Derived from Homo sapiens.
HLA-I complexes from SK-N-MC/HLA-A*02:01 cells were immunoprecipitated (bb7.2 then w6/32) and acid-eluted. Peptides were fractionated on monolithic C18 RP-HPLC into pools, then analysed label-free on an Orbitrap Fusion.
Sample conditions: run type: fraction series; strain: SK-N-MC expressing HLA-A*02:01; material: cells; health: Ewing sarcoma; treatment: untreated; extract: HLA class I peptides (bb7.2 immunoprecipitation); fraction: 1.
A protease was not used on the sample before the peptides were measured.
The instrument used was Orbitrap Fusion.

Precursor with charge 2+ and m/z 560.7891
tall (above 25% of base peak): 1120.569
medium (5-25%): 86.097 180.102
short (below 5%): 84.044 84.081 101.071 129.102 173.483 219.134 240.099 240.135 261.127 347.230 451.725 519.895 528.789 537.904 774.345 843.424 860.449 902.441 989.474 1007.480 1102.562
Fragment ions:
y(2) +SL: 219.13
y(3) +K: 347.23
y(7): 860.45
y(8) +M(+15.99): 1007.48
b(2) +IM(+15.99): 261.13
b(6): 774.35
b(7) +K: 902.44
b(7)++: 451.73
b(8) +S: 989.47
y(7)-NH3: 843.42
prec-CH4SO++: 528.79
prec: 1120.57
immonium E-H2O: 84.04
immonium K-NH3: 84.08
immonium L/I: 86.10
immonium Q: 101.07
Interpretation: IM(+15.99)QEQQKSL (0.99)
Formula: C46H81N13O17S; Theoretical neutral mass: 1119.5594 Da; Intensity explained: 86%; Bond coverage: 5 of 8; Species: Homo sapiens; Observed mass: 1119.564 Da; Order not fixed by the main ion series: Q3-Q6